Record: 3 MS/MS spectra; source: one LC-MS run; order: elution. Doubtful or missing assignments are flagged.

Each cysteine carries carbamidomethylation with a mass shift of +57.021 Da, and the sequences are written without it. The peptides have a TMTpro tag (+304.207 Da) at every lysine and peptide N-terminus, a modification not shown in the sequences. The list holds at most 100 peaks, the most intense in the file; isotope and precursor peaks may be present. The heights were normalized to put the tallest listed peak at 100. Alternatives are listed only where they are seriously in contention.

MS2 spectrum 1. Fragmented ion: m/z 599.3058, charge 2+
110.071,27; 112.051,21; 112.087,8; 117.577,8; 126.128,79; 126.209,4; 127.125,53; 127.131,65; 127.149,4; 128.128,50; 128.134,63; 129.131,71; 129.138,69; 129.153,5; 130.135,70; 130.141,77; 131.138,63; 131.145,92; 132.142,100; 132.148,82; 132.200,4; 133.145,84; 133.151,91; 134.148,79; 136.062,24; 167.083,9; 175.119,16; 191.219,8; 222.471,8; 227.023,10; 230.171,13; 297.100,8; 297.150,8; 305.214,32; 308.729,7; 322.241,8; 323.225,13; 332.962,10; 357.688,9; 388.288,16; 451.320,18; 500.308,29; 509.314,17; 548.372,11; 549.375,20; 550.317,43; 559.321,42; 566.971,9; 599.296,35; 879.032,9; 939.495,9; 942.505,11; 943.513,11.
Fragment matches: no ion series assigned
Best hit: no confident match
Neutral mass: 1196.597 Da

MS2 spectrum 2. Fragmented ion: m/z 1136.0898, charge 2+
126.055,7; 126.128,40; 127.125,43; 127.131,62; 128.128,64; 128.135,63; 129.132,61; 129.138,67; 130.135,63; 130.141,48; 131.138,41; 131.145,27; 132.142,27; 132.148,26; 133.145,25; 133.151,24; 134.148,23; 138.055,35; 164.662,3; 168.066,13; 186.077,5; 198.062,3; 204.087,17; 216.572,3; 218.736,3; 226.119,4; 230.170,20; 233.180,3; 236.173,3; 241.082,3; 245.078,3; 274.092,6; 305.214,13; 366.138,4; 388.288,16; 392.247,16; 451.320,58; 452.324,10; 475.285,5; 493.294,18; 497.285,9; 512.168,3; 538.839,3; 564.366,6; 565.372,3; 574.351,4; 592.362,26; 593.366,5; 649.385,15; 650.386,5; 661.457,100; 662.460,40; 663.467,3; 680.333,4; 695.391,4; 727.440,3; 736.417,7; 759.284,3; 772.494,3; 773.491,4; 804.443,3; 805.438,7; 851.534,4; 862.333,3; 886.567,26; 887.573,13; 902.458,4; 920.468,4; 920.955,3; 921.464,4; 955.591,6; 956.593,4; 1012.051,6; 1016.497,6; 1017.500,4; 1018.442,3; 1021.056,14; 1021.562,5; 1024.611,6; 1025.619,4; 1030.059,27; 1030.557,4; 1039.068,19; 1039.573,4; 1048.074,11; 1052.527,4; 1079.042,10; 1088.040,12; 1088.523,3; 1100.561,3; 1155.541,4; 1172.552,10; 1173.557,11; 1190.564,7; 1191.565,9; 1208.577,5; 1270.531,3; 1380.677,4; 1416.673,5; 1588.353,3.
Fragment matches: no ion series assigned
Best hit: none found
Neutral mass: 2270.165 Da

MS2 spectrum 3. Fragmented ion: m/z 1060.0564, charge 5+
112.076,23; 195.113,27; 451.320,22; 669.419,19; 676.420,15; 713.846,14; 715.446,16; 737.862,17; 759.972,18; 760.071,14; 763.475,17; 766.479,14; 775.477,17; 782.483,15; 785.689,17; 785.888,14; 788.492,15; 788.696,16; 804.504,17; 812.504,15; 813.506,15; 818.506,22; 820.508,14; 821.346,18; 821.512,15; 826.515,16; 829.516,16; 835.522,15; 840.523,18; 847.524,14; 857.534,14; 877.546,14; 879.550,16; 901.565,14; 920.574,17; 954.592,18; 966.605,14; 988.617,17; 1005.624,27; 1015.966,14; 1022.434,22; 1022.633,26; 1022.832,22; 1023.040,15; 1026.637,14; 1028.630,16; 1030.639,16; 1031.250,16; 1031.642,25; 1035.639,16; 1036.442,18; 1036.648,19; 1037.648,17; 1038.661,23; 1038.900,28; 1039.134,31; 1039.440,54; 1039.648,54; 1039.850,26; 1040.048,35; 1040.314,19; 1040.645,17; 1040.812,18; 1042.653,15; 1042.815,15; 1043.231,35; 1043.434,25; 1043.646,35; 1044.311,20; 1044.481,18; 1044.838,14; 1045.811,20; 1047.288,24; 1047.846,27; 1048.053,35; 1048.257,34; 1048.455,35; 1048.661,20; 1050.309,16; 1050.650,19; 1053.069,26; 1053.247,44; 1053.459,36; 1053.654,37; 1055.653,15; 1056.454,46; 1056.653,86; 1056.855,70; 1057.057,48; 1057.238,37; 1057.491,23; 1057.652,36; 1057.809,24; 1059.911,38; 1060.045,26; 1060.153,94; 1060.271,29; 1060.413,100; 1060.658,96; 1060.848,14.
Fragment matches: no ion series assigned
Best hit: no peptide assigned
Neutral mass: 5295.246 Da

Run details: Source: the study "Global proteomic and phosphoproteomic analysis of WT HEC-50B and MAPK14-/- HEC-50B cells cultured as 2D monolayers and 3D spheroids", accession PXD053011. Sample organism: Homo sapiens. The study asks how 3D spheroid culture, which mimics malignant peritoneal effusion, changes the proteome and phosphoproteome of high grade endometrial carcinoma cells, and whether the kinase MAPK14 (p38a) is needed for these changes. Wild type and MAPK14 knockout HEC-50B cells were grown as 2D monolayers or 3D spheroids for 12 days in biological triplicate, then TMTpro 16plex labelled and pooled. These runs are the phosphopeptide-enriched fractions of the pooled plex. CSK lysis, reduction/alkylation, LysC/trypsin digestion, TMTpro 16plex labelling, pooling, high pH reversed-phase fractionation, Fe-NTA phosphopeptide enrichment; nanoLC on Aurora C18, 100 min gradient, Orbitrap Exploris 480 turboTMTpro, HCD. Peptides were generated by digestion with trypsin. Measured on Orbitrap Exploris 480 (HCD).